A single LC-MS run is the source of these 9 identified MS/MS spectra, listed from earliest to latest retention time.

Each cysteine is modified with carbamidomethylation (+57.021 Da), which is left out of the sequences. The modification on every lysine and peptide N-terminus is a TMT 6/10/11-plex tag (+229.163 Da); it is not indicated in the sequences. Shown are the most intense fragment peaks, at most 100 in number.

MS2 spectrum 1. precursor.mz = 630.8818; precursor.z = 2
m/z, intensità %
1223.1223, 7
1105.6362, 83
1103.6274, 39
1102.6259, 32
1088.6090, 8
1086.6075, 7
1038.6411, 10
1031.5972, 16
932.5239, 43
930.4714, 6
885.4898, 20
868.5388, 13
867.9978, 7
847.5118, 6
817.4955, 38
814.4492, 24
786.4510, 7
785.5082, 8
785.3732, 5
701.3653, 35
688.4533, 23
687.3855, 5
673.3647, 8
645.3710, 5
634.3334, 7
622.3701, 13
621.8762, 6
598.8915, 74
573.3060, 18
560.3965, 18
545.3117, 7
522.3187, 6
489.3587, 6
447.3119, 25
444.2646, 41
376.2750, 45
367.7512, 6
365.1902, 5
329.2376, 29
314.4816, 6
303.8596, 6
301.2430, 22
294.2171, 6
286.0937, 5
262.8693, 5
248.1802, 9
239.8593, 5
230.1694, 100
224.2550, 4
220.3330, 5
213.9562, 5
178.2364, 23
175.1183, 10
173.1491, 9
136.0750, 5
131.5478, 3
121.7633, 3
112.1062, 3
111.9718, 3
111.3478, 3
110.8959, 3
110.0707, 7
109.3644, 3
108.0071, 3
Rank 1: VDEQLAK
Confidence: 0.99
Formula: C50[13C]8H99N11[15N]2O17 | Intensity explained: 51% | Order taken from the database: none
Identified fragments: 230.1694 [intact tag], 301.2430 [a1], 329.2376 [b1], 376.2750 [y1], 444.2646 [b2], 447.3119 [y2], 545.3117 [a3], 560.3965 [y3], 573.3060 [b3], 621.8762 [p-H2O++], 622.3701 [p-NH3++], 688.4533 [y4], 701.3653 [b4], 786.4510 [a5], 814.4492 [b5], 817.4955 [y5], 885.4898 [b6], 932.5239 [y6]

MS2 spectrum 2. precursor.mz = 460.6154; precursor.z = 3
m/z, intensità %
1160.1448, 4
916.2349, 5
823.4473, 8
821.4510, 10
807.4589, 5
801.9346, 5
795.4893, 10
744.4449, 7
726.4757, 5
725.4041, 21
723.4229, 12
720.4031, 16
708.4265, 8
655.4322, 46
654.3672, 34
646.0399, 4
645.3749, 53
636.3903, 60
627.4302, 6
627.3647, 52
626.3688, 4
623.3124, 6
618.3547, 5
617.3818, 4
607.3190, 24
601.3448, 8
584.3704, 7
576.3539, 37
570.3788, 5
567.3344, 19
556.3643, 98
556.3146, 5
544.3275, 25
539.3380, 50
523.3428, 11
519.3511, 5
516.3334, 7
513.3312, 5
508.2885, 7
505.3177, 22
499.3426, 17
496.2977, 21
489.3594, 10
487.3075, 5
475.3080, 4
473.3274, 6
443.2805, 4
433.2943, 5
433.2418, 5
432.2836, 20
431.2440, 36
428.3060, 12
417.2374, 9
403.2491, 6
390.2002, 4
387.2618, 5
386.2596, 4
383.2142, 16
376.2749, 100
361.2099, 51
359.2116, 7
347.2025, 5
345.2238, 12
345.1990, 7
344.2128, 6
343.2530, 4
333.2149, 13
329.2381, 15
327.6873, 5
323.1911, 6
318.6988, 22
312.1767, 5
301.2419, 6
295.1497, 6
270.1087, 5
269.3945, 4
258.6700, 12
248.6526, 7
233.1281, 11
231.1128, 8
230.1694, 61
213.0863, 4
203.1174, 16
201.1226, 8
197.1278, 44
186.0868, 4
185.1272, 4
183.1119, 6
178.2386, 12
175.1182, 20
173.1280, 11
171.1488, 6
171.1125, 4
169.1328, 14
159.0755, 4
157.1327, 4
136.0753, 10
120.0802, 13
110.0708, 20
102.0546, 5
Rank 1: NSITVPYK
Confidence: 0.99
Formula: C58[13C]8H108N12[15N]2O17 | Intensity explained: 33% | Order taken from the database: none
Identified fragments: 136.0753 [immonium Y], 230.1694 [intact tag], 318.6988 [y3++], 344.2128 [b1], 376.2749 [y1], 403.2491 [a2], 431.2440 [b2], 516.3334 [a3], 539.3380 [y2], 544.3275 [b3], 617.3818 [a4], 627.3647 [b4-H2O], 636.3903 [y3], 645.3749 [b4], 744.4449 [b5]

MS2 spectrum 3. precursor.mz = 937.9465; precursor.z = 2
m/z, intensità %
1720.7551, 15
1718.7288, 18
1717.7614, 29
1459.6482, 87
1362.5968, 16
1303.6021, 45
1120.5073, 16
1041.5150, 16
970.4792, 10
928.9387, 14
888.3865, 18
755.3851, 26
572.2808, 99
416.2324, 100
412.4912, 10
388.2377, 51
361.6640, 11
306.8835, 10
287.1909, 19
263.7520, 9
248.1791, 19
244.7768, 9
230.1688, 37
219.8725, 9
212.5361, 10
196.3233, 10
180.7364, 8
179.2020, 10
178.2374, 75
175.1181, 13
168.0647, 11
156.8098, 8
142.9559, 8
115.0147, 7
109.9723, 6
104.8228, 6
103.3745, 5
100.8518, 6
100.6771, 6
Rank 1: GEPGGQSQAFDFYSR
Confidence: 0.99
Formula: C80[13C]4H120N21[15N]O27 | Intensity explained: 65% | Order taken from the database: G4-Q6, S7-Q8, F10-D11, F12-S14
Identified fragments: 175.1181 [y1], 230.1688 [intact tag], 287.1909 [b1], 388.2377 [a2], 416.2324 [b2], 572.2808 [y4], 755.3851 [b6], 888.3865 [y7-NH3], 928.9387 [p-H2O++], 970.4792 [b8], 1041.5150 [b9], 1120.5073 [y9], 1303.6021 [b11], 1362.5968 [y12], 1459.6482 [y13]

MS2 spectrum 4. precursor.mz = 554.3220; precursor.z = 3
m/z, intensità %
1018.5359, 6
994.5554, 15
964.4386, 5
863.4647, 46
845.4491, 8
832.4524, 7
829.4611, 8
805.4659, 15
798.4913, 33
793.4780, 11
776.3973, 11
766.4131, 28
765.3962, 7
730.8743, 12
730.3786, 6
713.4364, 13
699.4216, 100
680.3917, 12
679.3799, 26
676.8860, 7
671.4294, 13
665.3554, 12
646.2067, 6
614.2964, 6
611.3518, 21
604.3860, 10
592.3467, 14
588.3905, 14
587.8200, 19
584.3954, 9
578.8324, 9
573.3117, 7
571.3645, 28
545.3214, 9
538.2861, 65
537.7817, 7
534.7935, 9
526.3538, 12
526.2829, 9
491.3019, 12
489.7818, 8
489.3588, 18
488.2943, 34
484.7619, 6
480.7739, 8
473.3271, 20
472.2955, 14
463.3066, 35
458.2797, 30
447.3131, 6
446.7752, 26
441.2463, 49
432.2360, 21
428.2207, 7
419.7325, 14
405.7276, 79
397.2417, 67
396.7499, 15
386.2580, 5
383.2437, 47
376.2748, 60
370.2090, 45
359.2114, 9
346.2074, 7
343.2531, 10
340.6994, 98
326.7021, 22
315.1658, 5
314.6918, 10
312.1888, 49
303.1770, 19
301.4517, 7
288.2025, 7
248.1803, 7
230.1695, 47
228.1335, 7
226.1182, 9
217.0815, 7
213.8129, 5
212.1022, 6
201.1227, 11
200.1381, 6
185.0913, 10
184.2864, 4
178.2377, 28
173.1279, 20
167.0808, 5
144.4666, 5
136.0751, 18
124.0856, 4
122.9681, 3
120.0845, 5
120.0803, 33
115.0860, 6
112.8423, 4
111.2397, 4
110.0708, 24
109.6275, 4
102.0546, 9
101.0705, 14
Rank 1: IDLQVPSSESK
Confidence: 0.99
Formula: C67[13C]8H127N15[15N]2O24 | Intensity explained: 28% | Order taken from the database: none
Identified fragments: 101.0705 [immonium Q], 102.0546 [immonium E], 230.1695 [intact tag], 343.2531 [b1], 376.2748 [y1], 432.2360 [y6++], 458.2797 [b2], 463.3066 [y2], 571.3645 [b3], 592.3467 [y3], 671.4294 [a4], 679.3799 [y4], 699.4216 [b4], 766.4131 [y5], 798.4913 [b5], 845.4491 [y6-H2O], 863.4647 [y6]

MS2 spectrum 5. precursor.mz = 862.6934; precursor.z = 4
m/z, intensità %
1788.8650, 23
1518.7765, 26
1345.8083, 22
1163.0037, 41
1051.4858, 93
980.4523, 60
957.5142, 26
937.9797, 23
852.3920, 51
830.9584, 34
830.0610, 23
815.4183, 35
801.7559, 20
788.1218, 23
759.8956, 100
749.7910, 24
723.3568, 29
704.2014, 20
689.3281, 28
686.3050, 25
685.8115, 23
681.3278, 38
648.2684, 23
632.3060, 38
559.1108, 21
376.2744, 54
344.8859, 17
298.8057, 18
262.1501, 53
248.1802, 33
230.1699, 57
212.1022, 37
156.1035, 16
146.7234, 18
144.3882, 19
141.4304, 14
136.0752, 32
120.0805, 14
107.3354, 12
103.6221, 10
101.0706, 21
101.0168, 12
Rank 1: DTGEGYQAPNVVLDIQPGGNHVIEDSHK
Confidence: 0.90
Formula: C144[13C]8H237N39[15N]2O50 | Intensity explained: 50% | Order taken from the database: D1-E4, P9-L13, D14-Q16, P17-V22, I23-H27
Identified fragments: 101.0706 [immonium Q], 136.0752 [immonium Y], 212.1022 [internal-PN], 230.1699 [intact tag], 376.2744 [y1], 632.3060 [b4], 689.3281 [b5], 759.8956 [y12++], 852.3920 [b6], 937.9797 [y15++], 957.5142 [y6], 980.4523 [b7], 1051.4858 [b8], 1518.7765 [y12]

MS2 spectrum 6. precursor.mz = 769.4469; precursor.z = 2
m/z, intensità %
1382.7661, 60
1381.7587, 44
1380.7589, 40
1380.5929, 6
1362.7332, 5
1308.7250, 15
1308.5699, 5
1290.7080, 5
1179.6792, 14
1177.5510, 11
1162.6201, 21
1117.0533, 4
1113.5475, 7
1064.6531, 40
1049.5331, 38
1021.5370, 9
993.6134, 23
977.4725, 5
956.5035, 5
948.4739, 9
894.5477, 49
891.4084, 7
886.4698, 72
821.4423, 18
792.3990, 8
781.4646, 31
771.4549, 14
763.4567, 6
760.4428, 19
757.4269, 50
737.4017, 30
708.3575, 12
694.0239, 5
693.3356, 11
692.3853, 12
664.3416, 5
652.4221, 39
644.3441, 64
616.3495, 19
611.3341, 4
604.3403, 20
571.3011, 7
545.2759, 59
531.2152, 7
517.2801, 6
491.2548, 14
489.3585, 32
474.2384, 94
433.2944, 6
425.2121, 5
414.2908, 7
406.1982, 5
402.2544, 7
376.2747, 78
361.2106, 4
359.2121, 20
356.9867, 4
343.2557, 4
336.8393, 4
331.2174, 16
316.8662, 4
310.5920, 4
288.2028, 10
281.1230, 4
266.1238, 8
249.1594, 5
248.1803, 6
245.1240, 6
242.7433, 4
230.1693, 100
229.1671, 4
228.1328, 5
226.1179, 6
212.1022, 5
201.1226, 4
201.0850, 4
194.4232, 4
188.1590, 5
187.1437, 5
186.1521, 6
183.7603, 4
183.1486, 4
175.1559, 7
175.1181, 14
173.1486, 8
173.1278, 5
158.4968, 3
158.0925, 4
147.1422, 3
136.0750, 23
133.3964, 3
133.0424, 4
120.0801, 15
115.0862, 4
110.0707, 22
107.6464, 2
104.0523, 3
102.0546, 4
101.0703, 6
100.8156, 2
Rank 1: EDAVLEYLK
Confidence: 0.99
Formula: C65[13C]8H118N12[15N]2O21 | Intensity explained: 59% | Order taken from the database: none
Identified fragments: 102.0546 [immonium E], 136.0750 [immonium Y], 230.1693 [intact tag], 331.2174 [a1], 359.2121 [b1], 376.2747 [y1], 406.1982 [internal-LEY], 474.2384 [b2], 489.3585 [y2], 517.2801 [a3], 545.2759 [b3], 616.3495 [a4], 644.3441 [b4], 652.4221 [y3], 757.4269 [b5], 760.4428 [p-H2O++], 763.4567 [y4-H2O], 781.4646 [y4], 886.4698 [b6], 894.5477 [y5], 993.6134 [y6], 1021.5370 [a7], 1049.5331 [b7], 1064.6531 [y7], 1162.6201 [b8], 1179.6792 [y8]

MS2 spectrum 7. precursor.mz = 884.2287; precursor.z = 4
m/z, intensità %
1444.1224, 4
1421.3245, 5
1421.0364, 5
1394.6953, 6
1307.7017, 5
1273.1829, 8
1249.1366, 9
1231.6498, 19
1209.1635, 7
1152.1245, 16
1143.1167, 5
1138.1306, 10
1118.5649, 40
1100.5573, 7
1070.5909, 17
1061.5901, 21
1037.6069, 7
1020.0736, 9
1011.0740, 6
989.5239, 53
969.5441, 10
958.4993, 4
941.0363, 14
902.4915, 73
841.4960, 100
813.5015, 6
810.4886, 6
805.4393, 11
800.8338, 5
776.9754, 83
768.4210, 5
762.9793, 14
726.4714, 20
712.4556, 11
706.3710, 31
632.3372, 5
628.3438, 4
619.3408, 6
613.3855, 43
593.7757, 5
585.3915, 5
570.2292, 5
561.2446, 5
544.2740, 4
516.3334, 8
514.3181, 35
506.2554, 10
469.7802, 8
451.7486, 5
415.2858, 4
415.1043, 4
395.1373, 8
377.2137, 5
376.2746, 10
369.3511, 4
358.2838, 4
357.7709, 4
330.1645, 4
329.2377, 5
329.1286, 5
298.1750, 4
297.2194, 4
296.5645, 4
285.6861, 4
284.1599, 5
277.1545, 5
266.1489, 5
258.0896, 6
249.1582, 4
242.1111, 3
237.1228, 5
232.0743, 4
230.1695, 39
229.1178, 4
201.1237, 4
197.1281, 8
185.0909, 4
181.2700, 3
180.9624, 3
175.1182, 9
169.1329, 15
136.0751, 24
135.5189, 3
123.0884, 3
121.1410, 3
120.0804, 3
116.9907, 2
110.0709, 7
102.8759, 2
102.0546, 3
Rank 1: VGQVIDPVTGKPCAGTTYLESPVSLETTR
Confidence: 0.99
Formula: C149[13C]8H259N37[15N]2O50S | Intensity explained: 81% | Order taken from the database: G2-Q3, P7-V8, T9-K11, P12-A14
Identified fragments: 102.0546 [immonium E], 136.0751 [immonium Y], 169.1329 [internal-PV-CO], 175.1182 [y1], 185.0909 [internal-SP], 197.1281 [internal-PV], 201.1237 [internal-VT], 229.1178 [internal-ID], 230.1695 [intact tag], 232.0743 [internal-CA], 249.1582 [internal-YL-CO], 258.0896 [internal-PC], 266.1489 [internal-SPV-H2O], 277.1545 [internal-YL], 284.1599 [internal-SPV], 298.1750 [internal-PVT], 329.1286 [internal-PCA], 329.2377 [b1], 330.1645 [internal-LES], 377.2137 [y3], 415.2858 [internal-GK], 451.7486 [y8++], 506.2554 [y4], 514.3181 [b3], 516.3334 [internal-TGK], 585.3915 [a4], 613.3855 [b4], 619.3408 [y5], 706.3710 [y6], 712.4556 [internal-PVTGK], 726.4714 [b5], 776.9754 [b11++], 805.4393 [y7], 813.5015 [a6], 841.4960 [b6], 902.4915 [y8], 941.0363 [b14++], 969.5441 [b15++], 989.5239 [y9], 1020.0736 [b16++], 1037.6069 [b8], 1061.5901 [b17-H2O++], 1070.5909 [b17++], 1100.5573 [y10-H2O], 1118.5649 [y10], 1143.1167 [b18-H2O++], 1152.1245 [b18++], 1231.6498 [y11], 1249.1366 [y21++], 1273.1829 [b20++], 1307.7017 [b21-H2O++]

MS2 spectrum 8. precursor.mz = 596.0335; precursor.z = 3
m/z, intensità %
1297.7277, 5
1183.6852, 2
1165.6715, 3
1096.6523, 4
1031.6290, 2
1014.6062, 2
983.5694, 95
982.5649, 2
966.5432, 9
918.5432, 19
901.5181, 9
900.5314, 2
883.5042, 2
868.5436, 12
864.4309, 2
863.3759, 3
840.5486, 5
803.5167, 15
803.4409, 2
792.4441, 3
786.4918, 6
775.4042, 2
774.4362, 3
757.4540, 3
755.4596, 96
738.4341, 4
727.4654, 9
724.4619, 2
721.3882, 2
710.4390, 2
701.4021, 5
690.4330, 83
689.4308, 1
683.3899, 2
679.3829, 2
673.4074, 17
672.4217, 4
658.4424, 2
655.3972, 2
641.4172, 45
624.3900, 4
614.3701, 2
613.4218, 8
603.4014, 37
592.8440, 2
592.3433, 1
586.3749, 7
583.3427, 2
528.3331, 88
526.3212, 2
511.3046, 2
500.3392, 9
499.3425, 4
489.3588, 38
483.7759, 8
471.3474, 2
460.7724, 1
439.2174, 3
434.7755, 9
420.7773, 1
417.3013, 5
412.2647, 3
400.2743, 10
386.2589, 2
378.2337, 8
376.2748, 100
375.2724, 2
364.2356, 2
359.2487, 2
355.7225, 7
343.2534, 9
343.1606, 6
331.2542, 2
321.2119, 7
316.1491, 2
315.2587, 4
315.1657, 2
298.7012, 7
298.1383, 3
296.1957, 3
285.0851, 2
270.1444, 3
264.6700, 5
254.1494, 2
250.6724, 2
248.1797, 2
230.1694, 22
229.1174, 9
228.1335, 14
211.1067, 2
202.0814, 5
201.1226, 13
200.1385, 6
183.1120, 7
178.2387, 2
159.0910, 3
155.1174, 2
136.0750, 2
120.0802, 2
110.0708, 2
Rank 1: LGQLNIDISNIK
Confidence: 0.99
Formula: C74[13C]8H142N18[15N]2O23 | Intensity explained: 85% | Order taken from the database: none
Identified fragments: 183.1120 [internal-IS-H2O], 200.1385 [internal-LN-CO], 201.1226 [internal-IS], 202.0814 [internal-SN], 228.1335 [internal-LN], 229.1174 [internal-ID], 230.1694 [intact tag], 298.1383 [internal-DIS-H2O], 315.1657 [internal-ISN], 315.2587 [a1], 316.1491 [internal-DIS], 343.1606 [internal-NID], 343.2534 [b1], 359.2487 [y1-NH3], 376.2748 [y1], 400.2743 [b2], 471.3474 [y2-H2O], 489.3588 [y2], 500.3392 [a3], 511.3046 [b3-NH3], 528.3331 [b3], 586.3749 [y3-NH3], 603.4014 [y3], 613.4218 [a4], 624.3900 [b4-NH3], 641.4172 [b4], 672.4217 [y4-H2O], 673.4074 [y4-NH3], 690.4330 [y4], 727.4654 [a5], 738.4341 [b5-NH3], 755.4596 [b5], 786.4918 [y5-NH3], 803.5167 [y5], 840.5486 [a6], 868.5436 [b6], 900.5314 [y6-H2O], 901.5181 [y6-NH3], 918.5432 [y6], 966.5432 [b7-NH3], 983.5694 [b7], 1014.6062 [y7-NH3], 1031.6290 [y7], 1096.6523 [b8], 1165.6715 [b9-H2O], 1183.6852 [b9], 1297.7277 [b10]

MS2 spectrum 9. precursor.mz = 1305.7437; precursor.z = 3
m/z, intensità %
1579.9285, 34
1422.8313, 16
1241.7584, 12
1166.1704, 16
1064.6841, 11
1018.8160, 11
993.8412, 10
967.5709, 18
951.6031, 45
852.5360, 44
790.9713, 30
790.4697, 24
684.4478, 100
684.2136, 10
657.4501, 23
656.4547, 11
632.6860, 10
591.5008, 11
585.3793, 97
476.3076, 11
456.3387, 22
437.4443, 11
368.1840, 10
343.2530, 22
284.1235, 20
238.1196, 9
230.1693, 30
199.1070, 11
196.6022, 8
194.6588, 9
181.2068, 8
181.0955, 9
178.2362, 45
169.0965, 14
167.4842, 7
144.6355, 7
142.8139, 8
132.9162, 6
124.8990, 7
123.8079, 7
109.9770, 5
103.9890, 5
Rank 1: LLEVPAVLTEQYPEGLGPTVPELGAEGLRPLAK
Confidence: 0.90
Formula: C174[13C]8H298N40[15N]2O52 | Intensity explained: 71% | Order taken from the database: P5-A6, T9-Q11, Y12-L16, G17-V20, P21-R29, P30-K33
Identified fragments: 169.0965 [internal-PA], 181.0955 [internal-PT-H2O], 199.1070 [internal-PT], 230.1693 [intact tag], 284.1235 [internal-PEG], 343.2530 [b1], 456.3387 [b2], 585.3793 [b3], 656.4547 [a4], 657.4501 [y4], 684.4478 [b4], 790.4697 [y13++], 790.9713 [y13++ isotope], 852.5360 [b6], 951.6031 [b7], 967.5709 [y17++], 1064.6841 [b8], 1422.8313 [b11], 1579.9285 [y13]

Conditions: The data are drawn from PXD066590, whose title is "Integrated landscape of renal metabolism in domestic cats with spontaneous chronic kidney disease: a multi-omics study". organism=Felis catus. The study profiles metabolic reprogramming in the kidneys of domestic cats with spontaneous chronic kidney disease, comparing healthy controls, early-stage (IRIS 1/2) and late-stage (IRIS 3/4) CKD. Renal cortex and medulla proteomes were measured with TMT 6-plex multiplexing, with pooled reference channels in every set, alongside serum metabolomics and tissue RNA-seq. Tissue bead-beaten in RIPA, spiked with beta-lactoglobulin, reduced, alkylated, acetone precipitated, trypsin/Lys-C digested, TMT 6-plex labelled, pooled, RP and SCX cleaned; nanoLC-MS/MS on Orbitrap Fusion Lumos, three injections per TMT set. Recorded for this sample: material: kidney cortex. Digestion protease: trypsin. The data come from Orbitrap Fusion Lumos.